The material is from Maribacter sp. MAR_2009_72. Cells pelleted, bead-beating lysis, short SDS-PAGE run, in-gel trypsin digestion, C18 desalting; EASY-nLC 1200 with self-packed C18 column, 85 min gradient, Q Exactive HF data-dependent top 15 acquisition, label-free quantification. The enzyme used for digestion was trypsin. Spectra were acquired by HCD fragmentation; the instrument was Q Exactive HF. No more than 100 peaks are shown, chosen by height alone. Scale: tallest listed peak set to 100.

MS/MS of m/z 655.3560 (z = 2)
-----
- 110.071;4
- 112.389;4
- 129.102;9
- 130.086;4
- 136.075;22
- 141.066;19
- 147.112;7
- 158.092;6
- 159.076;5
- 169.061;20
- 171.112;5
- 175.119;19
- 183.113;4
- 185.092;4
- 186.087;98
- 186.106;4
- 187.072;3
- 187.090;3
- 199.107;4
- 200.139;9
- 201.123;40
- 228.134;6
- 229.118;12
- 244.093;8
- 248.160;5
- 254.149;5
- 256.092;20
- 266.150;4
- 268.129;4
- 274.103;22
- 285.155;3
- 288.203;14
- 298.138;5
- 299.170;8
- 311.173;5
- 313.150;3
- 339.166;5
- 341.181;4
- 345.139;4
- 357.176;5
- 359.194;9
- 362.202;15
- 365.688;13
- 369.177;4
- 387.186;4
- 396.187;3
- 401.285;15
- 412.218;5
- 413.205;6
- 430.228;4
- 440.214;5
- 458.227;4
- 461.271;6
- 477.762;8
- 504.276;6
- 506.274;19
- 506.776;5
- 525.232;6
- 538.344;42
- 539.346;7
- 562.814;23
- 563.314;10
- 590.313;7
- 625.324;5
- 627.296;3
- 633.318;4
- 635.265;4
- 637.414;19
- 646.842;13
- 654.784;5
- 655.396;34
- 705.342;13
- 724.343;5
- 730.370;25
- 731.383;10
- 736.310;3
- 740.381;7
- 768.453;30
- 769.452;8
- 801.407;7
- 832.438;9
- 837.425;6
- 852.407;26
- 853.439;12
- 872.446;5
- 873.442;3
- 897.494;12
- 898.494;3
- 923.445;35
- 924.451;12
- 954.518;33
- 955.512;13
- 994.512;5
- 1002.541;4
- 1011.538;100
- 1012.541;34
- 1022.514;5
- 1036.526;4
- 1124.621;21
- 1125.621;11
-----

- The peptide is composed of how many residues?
  It has 12 residues.

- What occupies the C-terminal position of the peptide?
  It is arginine (R).

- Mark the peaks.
  y_1 (175.119), y_2 (288.203), y_3 (401.285), y_4 (538.344), y_5 (637.414), y_6 (768.453), y_7 (897.494), y_8 (954.518), y_8 2+ (477.762), y_9 (1011.538), y_9 2+ (506.274), y_10 (1124.621), y_10 2+ (562.814), b_2 (186.087), b_3 (299.170), b_10 (1022.514), y_9-NH3 (994.512), b_2-NH3 (169.061), b_4-NH3 (339.166), b_5-NH3 (396.187), b_6-NH3 (525.232), a_2 (158.092), precursor-NH3 2+ (646.842), internal-GE-CO (159.076), internal-LG (171.112), internal-GE (187.072), internal-NL-CO (200.139), internal-NL (228.134), internal-GGE (244.093), internal-NLG (285.155), internal-LGGE (357.176), imm(H) (110.071), b_2 isotope (187.090), y_9 2+ isotope (506.776), y_4 isotope (539.346), y_10 2+ isotope (563.314), y_6 isotope (769.452), y_7 isotope (898.494), y_9 isotope (1012.541), y_10 isotope (1125.621)

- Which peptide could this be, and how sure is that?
  ANLGGEMVHIIR - 0.99

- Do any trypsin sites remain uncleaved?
  No site was missed.

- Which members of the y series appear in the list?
  y1, y2, y3, y4, y5, y6, y7, y8, y9 and y10.

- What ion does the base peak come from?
  The m/z 1011.538 peak is y_9, meaning the last 9 residues (GGEMVHIIR), charge 1+.

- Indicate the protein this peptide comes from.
  Transcription termination/antitermination protein NusG (nusG, A0A1H4J7G4, Maribacter dokdonensis), residues 73 to 84; number of other genes with the same peptide: 1.